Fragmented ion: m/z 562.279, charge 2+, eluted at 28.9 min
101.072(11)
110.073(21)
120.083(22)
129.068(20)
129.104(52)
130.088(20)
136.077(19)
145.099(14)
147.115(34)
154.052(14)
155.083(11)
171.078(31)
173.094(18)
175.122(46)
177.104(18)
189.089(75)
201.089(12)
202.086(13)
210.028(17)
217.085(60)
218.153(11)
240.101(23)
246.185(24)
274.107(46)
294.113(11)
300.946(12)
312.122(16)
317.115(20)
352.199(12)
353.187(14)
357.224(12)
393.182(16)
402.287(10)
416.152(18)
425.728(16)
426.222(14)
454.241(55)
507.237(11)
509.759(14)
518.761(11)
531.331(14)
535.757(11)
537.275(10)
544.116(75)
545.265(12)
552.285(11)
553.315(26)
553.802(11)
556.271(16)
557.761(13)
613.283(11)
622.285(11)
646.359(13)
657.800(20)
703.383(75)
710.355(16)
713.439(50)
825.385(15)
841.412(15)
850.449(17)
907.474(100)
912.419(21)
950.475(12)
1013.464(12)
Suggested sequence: SEGFGDEVKR
Probability correct: 99%
PTMs: none | Monoisotopic mass: 1122.5306 Da | Explained intensity: 39% | Cleavages seen: 8 of 9 | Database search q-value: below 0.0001 | Measured neutral mass: 1122.543 Da | Residues the ladder does not order: V8-K9
Matched peaks:
F immonium	120.083
y1+	175.122
a2+	189.089
b2+	217.085
b3+	274.107
y3+	402.287
y7++	425.728
y8++	454.241
y9-H2O++	509.759
y9++	518.761
y4+	531.331
y5+	646.359
y6+	703.383
y7+	850.449
y8+	907.474

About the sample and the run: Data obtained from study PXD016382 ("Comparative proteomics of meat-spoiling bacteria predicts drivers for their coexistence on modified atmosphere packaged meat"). Protease for the digest: trypsin. Spectra from Q Exactive HF-X, fragmentation method HCD.